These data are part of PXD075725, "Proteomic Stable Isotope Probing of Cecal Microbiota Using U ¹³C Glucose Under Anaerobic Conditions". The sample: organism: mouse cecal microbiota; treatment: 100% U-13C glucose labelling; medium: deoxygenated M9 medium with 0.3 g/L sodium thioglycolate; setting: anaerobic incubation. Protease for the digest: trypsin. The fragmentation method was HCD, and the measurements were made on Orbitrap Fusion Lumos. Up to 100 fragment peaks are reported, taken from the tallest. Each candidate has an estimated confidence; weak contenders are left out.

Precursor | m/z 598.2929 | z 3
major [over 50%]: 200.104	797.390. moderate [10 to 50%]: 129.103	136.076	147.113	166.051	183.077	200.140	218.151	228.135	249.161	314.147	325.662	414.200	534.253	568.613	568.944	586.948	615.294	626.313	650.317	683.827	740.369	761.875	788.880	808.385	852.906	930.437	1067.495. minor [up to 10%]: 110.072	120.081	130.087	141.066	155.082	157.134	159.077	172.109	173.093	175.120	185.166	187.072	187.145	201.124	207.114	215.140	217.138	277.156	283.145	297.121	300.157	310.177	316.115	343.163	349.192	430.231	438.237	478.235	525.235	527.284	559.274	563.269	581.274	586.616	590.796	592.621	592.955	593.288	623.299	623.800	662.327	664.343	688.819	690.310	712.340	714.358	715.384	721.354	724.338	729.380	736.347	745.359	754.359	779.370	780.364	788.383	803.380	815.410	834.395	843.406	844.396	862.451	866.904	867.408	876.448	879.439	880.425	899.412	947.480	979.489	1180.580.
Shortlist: {"AQNLDAIHDTVHEMAK": 0.99}
Mods: none; Elemental formula: C75H121N23O26S; Theoretical neutral mass: 1791.8574 Da; Matched intensity: 58%; Bonds covered: 14 of 15; Residues the ladder does not order: A1-Q2
Identified fragments: 110.07 imm. H, 129.10 y1-H2O, 130.09 y1-NH3, 147.11 y1, 159.08 int. DA-CO, 172.11 a2, 183.08 b2-NH3, 187.07 int. DA, 200.10 b2, 200.14 y2-H2O, 201.12 y2-NH3, 218.15 y2, 228.14 int. NL, 297.12 b3-NH3, 300.16 int. LDA, 314.15 b3, 343.16 int. NLD, 349.19 y3, 414.20 int. NLDA, 478.24 y4, 525.24 b5-NH3, 534.25 y9++, 590.80 y10++, 592.62 prec-NH3+++, 592.96 prec-NH3+++ isotope, 593.29 prec-NH3+++ 2nd isotope, 615.29 y5, 626.31 y11++, 683.83 y12++, 714.36 y6, 740.37 y13++, 788.38 y14-H2O++, 788.88 y14-NH3++, 797.39 y14++, 815.41 y7, 852.91 y15-NH3++, 930.44 y8, 1067.50 y9, 1180.58 y10